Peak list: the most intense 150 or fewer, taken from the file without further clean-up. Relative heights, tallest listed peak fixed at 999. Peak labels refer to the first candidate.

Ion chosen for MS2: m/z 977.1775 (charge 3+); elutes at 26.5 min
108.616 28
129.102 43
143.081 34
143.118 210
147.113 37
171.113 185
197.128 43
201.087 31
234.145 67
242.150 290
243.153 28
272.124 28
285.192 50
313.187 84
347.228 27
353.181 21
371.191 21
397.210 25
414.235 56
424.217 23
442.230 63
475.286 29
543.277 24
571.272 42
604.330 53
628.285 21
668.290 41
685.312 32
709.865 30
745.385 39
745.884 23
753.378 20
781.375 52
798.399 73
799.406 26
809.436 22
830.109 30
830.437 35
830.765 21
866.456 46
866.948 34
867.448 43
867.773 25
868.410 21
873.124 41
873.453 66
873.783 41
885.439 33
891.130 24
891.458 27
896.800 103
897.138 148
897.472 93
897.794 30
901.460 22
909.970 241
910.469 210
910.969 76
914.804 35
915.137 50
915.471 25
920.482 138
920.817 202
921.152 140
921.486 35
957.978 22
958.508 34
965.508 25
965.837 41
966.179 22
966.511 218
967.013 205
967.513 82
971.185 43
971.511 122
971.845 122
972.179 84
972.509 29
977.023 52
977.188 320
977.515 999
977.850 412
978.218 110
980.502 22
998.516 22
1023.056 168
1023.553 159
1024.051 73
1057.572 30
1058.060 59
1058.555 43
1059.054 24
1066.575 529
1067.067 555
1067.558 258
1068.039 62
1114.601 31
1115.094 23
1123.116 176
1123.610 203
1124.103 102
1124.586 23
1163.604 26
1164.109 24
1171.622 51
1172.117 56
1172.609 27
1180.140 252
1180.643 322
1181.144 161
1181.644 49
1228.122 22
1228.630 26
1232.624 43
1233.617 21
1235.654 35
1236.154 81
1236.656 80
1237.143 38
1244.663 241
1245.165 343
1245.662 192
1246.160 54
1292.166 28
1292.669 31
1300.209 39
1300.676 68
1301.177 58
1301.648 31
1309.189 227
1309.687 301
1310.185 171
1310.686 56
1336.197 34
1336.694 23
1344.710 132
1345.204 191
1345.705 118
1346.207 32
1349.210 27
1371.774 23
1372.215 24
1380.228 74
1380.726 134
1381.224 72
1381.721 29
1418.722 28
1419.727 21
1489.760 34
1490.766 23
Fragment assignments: y1 147.11, y2 234.15, y3 347.23, y4 475.29, y5 604.33, y10 1232.62, y12 1418.72, y12²⁺ 709.87, y13 1489.76, y13²⁺ 745.39, y14²⁺ 809.44, y15²⁺ 866.46, y16²⁺ 909.97, y17²⁺ 966.51, y18²⁺ 1023.06, y19²⁺ 1066.58, y20²⁺ 1123.12, y21²⁺ 1180.14, y22²⁺ 1244.66, y23²⁺ 1309.19, y24²⁺ 1344.71, y24³⁺ 896.80, y25²⁺ 1380.23, y25³⁺ 920.48, b2 171.11, b3 242.15, b4 313.19, b5 442.23, b6 571.27, b7 685.31, b8 798.40, b9 885.44, b10 998.52, b22²⁺ 1163.60, b23²⁺ 1228.12, y1-H2O 129.10, y16-NH3²⁺ 901.46, y19-H2O²⁺ 1057.57, y19-NH3²⁺ 1058.06, y20-NH3²⁺ 1114.60, y21-NH3²⁺ 1171.62, y22-H2O²⁺ 1235.65, y22-NH3²⁺ 1236.15, y23-NH3²⁺ 1300.68, b5-H2O 424.22, b7-NH3 668.29, b8-NH3 781.38, b9-NH3 868.41, b10-H2O 980.50, a2 143.12, a4 285.19, a5 414.24, a6 543.28, parent-H2O³⁺ 971.19, parent-NH3³⁺ 971.51, int(AA) 143.08, int(AE) 201.09, int(AAE) 272.12, int(EQL-H2O) 353.18, int(EQL) 371.19, b3 iso1 243.15, y13²⁺ iso1 745.88, b8 iso1 799.41, y24³⁺ iso1 897.14, y24³⁺ iso2 897.47, y16²⁺ iso1 910.47, y16²⁺ iso2 910.97, y25³⁺ iso1 920.82, y25³⁺ iso2 921.15, y25³⁺ iso3 921.49, y17²⁺ iso1 967.01, y17²⁺ iso2 967.51, parent-NH3³⁺ iso1 971.85, parent-NH3³⁺ iso2 972.18, parent-NH3³⁺ iso3 972.51, y18²⁺ iso1 1023.55, y18²⁺ iso2 1024.05, y19-NH3²⁺ iso1 1058.56, y19-NH3²⁺ iso2 1059.05, y20-NH3²⁺ iso1 1115.09, y20²⁺ iso1 1123.61, y20²⁺ iso2 1124.10, b22²⁺ iso1 1164.11, y21-NH3²⁺ iso1 1172.12, y21-NH3²⁺ iso2 1172.61, y21²⁺ iso1 1180.64, y21²⁺ iso2 1181.14, y21²⁺ iso3 1181.64, b23²⁺ iso1 1228.63, y10 iso1 1233.62, y22-NH3²⁺ iso1 1236.66, y22²⁺ iso1 1245.17, y22²⁺ iso2 1245.66, y22²⁺ iso3 1246.16, y23-NH3²⁺ iso1 1301.18, y23²⁺ iso1 1309.69, y23²⁺ iso2 1310.19, y23²⁺ iso3 1310.69, y24²⁺ iso1 1345.20, y24²⁺ iso2 1345.71, y24²⁺ iso3 1346.21, y25²⁺ iso1 1380.73, y25²⁺ iso2 1381.22, y25²⁺ iso3 1381.72, y12 iso1 1419.73, y13 iso1 1490.77
Sequence: GLAAEENLSLISNKASVTQQRDEQLSK (0.99)
Formula: C122H209N37O46
Monoisotopic mass: 2928.5152 Da
Bond coverage: 20 of 26
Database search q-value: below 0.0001
Protein: Uncharacterized protein (Amuc_1230, B2URH0)
Residues: 64-90
Organism: Akkermansia muciniphila
Measured neutral mass: 2928.511 Da
Order not fixed by the main ion series: G1-L2, S16-V17, T18-D22

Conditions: The analysed material came from Akkermansia muciniphila ATCC BAA-835. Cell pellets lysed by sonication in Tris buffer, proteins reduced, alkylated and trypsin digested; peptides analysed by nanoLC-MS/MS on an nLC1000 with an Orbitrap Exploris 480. Sample details: strain: MucT (ATCC BAA-835); material: cells; medium: basal medium; treatment: vehicle control; time: 12 h. The digest was prepared with trypsin. The spectra come from Orbitrap Exploris 480, and fragmentation was by HCD.